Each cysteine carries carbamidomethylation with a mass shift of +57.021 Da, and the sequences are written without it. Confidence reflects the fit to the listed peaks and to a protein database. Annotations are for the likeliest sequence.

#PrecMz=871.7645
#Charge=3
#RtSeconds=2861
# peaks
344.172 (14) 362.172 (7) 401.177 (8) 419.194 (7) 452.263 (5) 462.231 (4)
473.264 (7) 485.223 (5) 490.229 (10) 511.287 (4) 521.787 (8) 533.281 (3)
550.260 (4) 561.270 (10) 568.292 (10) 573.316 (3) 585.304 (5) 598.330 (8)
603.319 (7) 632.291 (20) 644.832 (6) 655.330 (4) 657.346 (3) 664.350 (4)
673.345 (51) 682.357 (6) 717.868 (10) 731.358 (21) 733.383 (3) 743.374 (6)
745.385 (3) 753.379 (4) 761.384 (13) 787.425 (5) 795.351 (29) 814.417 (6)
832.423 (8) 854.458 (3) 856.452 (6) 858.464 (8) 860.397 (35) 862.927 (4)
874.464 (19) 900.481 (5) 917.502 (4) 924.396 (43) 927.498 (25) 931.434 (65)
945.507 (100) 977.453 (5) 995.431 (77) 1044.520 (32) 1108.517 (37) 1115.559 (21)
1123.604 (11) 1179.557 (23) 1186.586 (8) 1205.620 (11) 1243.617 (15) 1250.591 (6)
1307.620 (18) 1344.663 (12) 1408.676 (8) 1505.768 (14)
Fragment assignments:
* 485.223 = y(3) +M[Oxidation]YR
* 632.291 = y(4) +F
* 795.351 = y(5) +Y
* 924.396 = y(6) +E
* 995.431 = y(7) +A
* 1108.517 = y(8) +L
* 1179.557 = y(9) +A
* 1250.591 = y(10) +A
* 1307.620 = y(11) +G
* 1408.676 = y(12) +T
* 598.330 = b(6)
* 761.384 = b(7) +Y
* 874.464 = b(8) +L
* 945.507 = b(9) +A
* 1205.620 = b(11) +PY
* 1505.768 = b(15)
* 568.292 = y(4)-64
* 731.358 = y(5)-64
* 860.397 = y(6)-64
* 931.434 = y(7)-64
* 1044.520 = y(8)-64
* 1115.559 = y(9)-64
* 1186.586 = y(10)-64
* 1243.617 = y(11)-64
* 1344.663 = y(12)-64
* 743.374 = b(7)-18
* 856.452 = b(8)-18
* 927.498 = b(9)-18
* 362.172 = PYT internal
* 419.194 = PYTG internal
* 490.229 = PYTGA internal
* 511.287 = PATLQ internal
* 561.270 = PYTGAA internal
Candidates:
* SPATLQYLAPYTGAALAEYFM[Oxidation]YR (0.98)
Explained intensity: 77% | Bond coverage: 14 of 22 | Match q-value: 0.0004 | Protein: ATP synthase subunit alpha, chloroplastic (atpA, P56757) | Observed mass: 2612.272 Da | Specificity: one end was not made by the enzyme | Order not fixed by the main ion series: S1-Q6, P10-Y11, M21-R23

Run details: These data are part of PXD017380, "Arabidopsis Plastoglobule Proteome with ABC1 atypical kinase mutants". Sample from Arabidopsis thaliana. Sample details: strain: Col-0; time: 2.5 weeks growth; medium: soil, 16 hour photoperiod. Digest: trypsin. Spectra were acquired on Q Exactive.